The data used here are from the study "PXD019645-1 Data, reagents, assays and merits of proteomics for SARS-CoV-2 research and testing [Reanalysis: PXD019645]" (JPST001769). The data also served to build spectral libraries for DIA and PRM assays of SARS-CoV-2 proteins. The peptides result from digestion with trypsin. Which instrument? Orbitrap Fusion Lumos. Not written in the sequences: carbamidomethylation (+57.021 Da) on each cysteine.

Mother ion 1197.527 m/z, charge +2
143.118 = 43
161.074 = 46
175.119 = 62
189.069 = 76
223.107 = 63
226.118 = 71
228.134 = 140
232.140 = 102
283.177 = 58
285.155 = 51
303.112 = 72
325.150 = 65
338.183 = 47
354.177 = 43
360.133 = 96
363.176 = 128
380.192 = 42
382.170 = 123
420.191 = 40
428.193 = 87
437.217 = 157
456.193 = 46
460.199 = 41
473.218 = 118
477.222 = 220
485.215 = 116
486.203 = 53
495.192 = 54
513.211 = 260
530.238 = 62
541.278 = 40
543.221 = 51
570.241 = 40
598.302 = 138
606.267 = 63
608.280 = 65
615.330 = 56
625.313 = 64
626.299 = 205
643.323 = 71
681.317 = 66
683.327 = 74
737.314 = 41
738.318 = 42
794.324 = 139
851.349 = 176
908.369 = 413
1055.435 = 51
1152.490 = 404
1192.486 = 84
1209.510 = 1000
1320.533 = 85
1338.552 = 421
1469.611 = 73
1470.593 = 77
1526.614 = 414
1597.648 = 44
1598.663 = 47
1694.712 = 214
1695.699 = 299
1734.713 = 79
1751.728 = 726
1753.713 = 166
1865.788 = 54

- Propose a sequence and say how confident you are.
  GIGMGNLGPAGMEGPFGGGMENMGR
Match confidence: 98%

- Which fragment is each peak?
  a(2) at 143.118; internal GM-28 at 161.074; y(1) at 175.119; internal GM at 189.069; internal GPA at 226.118; b(3) at 228.134; y(2) at 232.140; internal GNL at 285.155; internal MGN at 303.112; internal GMGN at 360.133; y(3) at 363.176; y(4)-17 at 460.199; y(4) at 477.222; internal PAGME at 486.203; b(6)-17 at 513.211; b(6) at 530.238; internal PAGMEG at 543.221; y(5) at 606.267; a(7) at 615.330; b(7)-18 at 625.313; b(7)-17 at 626.299; b(7) at 643.323; y(7) at 794.324; y(8) at 851.349; y(9) at 908.369; y(10) at 1055.435; y(11) at 1152.490; y(12)-17 at 1192.486; y(12) at 1209.510; y(13)-18 at 1320.533; y(13) at 1338.552; y(15) at 1526.614; y(16) at 1597.648; y(16) isotope at 1598.663; y(17) at 1694.712; y(18)-17 at 1734.713; y(18) at 1751.728

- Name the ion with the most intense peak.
  Identity of m/z 1209.510: y(12) - the last 12 residues (GPFGGGMENMGR), charge 1+.

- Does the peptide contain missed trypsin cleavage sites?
  Zero.

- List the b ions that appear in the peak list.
  b3, b6 and b7.

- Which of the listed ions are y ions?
  y1, y2, y3, y4, y5, y7, y8, y9, y10, y11, y12, y13, y15, y16, y17 and y18.